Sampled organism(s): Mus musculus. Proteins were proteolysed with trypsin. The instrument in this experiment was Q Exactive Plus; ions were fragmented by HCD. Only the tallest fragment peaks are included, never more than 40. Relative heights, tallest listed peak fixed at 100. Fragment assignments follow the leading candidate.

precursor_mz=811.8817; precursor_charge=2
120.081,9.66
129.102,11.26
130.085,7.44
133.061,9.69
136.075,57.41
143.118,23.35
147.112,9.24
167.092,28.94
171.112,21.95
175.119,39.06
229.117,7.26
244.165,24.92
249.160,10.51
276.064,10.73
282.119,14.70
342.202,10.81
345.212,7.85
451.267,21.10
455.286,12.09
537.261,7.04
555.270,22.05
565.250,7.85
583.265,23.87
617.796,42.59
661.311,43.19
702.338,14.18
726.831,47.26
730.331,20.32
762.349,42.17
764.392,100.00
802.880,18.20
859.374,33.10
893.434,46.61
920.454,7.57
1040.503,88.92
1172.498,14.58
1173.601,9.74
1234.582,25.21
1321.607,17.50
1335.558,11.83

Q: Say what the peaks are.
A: 175.119 -> y1 | 451.267 -> y3 | 764.392 -> y6 | 893.434 -> y7 | 1040.503 -> y8 | 1234.582 -> y9 | 617.796 -> y9++ | 1321.607 -> y10 | 661.311 -> y10++ | 726.831 -> y11++ | 762.349 -> y12++ | 171.112 -> b2 | 583.265 -> b5 | 730.331 -> b6 | 859.374 -> b7 | 1172.498 -> b10 | 1335.558 -> b11 | 565.250 -> b5-H2O | 143.118 -> a2 | 555.270 -> a5 | 702.338 -> a6 | 802.880 -> parent-H2O++ | 282.119 -> internal SH(+57.02) | 120.081 -> F immonium | 136.075 -> Y immonium

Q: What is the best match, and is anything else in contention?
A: VAMSH(+57.02)FEPSEYIR - fairly confident, 90%

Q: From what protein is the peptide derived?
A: Aconitate hydratase, mitochondrial (Aco2, Q99KI0), residues 32 to 44.

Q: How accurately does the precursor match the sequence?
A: m/z (calc) = 811.8852; error = -4.3 ppm.

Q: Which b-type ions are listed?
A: b2, b5, b6, b7, b10 and b11.

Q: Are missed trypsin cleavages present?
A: No missed cleavages.